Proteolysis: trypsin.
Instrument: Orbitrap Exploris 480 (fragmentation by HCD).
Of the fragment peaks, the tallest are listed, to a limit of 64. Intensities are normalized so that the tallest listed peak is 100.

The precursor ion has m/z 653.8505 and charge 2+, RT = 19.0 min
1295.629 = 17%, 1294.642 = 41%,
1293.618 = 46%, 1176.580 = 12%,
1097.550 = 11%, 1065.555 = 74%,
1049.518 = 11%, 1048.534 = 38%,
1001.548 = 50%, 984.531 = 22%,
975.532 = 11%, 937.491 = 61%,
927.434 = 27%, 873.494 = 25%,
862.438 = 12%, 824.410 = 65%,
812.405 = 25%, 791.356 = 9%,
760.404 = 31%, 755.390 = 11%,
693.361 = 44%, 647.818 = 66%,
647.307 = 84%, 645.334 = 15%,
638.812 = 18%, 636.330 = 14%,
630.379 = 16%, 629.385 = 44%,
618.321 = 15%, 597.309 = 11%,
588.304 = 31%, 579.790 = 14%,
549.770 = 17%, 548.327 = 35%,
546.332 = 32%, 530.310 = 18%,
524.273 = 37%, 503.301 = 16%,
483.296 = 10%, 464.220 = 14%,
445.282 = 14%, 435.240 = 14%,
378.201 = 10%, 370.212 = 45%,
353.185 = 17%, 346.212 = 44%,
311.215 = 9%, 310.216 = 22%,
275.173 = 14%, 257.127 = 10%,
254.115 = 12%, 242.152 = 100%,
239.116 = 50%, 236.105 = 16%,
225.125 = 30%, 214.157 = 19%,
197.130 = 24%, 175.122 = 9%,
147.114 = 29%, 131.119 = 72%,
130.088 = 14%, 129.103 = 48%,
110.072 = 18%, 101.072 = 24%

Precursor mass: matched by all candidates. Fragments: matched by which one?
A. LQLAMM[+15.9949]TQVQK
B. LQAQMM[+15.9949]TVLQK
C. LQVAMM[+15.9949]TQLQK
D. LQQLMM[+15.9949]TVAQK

LQQLMM[+15.9949]TVAQK, option D. Matched b and y ion counts: 5 for A, 5 for B, 5 for C and 13 for D.

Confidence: very likely, 95%
Interpreted peaks:
y1	147.114
y2	275.173
y3	346.212
y4	445.282
y5	546.332
y6	693.361
y7	824.410
y8	937.491
y9	1065.555
y10(2+)	597.309
b2	242.152
b3	370.212
b4	483.296
y1-H2O	129.103
y1-NH3	130.088
y7-CH4SO	760.404
y8-CH4SO	873.494
y9-CH4SO	1001.548
y9-NH3	1048.534
y9-H2O(2+)	524.273
y10-NH3	1176.580
y10-H2O(2+)	588.304
b2-NH3	225.125
b3-NH3	353.185
a2	214.157
precursor-NH3(2+)	645.334
QQ internal	257.127
Imm-Q	101.072